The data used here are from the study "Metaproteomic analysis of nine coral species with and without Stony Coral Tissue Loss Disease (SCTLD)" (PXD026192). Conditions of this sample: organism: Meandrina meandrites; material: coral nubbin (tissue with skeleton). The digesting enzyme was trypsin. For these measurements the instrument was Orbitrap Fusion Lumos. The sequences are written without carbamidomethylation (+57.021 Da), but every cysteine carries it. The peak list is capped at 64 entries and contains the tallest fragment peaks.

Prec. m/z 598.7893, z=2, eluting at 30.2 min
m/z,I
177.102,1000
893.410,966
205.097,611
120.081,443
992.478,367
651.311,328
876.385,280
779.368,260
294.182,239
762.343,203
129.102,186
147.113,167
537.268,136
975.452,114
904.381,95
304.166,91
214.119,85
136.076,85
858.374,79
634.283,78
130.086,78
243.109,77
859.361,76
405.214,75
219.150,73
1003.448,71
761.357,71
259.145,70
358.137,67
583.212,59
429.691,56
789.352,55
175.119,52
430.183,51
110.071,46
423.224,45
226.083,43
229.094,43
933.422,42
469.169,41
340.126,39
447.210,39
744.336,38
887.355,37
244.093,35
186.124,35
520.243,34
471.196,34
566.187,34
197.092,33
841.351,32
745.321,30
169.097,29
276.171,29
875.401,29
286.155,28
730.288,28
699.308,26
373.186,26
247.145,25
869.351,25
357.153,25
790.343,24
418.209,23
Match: GFVNQNNEFK, very high
Calculated mass: 1195.5622 Da; Share of listed intensity explained: 84%; Bond coverage: 8 of 9; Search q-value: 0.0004; Precursor neutral mass: 1195.564 Da; Order not fixed by the main ion series: G1-F2
Annotation: 147.11 = y1, 294.18 = y2, 423.22 = y3, 537.27 = y4, 651.31 = y5, 779.37 = y6, 893.41 = y7, 447.21 = y7²⁺, 992.48 = y8, 205.10 = b2, 304.17 = b3, 418.21 = b4, 129.10 = y1-H2O, 130.09 = y1-NH3, 405.21 = y3-H2O, 520.24 = y4-NH3, 634.28 = y5-NH3, 761.36 = y6-H2O, 762.34 = y6-NH3, 875.40 = y7-H2O, 876.39 = y7-NH3, 975.45 = y8-NH3, 286.16 = b3-H2O, 177.10 = a2, 276.17 = a3, 186.12 = internal VN-CO, 214.12 = internal VN, 219.15 = internal FV-CO, 226.08 = internal NE-H2O, 229.09 = internal NN, 243.11 = internal NQ, 244.09 = internal NE, 247.15 = internal FV, 340.13 = internal NNE-H2O, 357.15 = internal NQN, 358.14 = internal NNE, 471.20 = internal NQNN, 120.08 = Imm-F